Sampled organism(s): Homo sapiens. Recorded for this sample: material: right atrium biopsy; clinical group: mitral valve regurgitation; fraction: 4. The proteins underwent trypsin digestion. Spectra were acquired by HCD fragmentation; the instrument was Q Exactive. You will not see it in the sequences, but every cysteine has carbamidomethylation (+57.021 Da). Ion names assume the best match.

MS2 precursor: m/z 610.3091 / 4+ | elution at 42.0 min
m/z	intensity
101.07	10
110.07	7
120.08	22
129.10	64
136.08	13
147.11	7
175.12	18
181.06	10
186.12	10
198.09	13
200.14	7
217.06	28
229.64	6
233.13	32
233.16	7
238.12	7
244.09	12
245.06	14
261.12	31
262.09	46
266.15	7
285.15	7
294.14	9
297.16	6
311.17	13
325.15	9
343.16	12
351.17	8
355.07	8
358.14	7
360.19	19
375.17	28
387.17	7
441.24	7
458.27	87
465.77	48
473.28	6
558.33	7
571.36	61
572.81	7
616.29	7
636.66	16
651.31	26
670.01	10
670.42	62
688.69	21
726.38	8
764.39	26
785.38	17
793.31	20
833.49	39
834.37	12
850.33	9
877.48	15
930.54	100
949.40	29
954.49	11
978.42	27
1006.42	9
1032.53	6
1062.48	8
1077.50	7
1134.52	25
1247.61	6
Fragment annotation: {"Imm-Y": 136.08, "y1": 175.12, "int. GK": 186.12, "b2-CH4SO": 198.09, "y4 2+": 229.64, "int. PY-CO": 233.13, "b2-NH3": 245.06, "int. PY": 261.12, "b2": 262.09, "int. NLG": 285.15, "b3-CH4SO": 311.17, "b3-NH3": 358.14, "int. PYV": 360.19, "b3": 375.17, "y4-NH3": 441.24, "y4": 458.27, "y8 2+": 465.77, "int. PYVL": 473.28, "y10 2+": 558.33, "y5": 571.36, "y17 3+": 636.66, "y6": 670.42, "y19 3+": 688.69, "y20 3+": 726.38, "y21 3+": 764.39, "y7": 833.49, "y8": 930.54, "y17 2+": 954.49, "y19 2+": 1032.53}
Leading candidate: M[Oxidation]NLGVGAYRDDN[Deamidated]GKPYVLPSVR (0.90)
Modified residues: oxidation on M1 and deamidation on N12; Elemental formula: C106H168N30O34S; Monoisotopic mass: 2437.2060 Da; Bond coverage: 11 of 21; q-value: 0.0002; Species: Homo sapiens; Precursor neutral mass: 2437.207 Da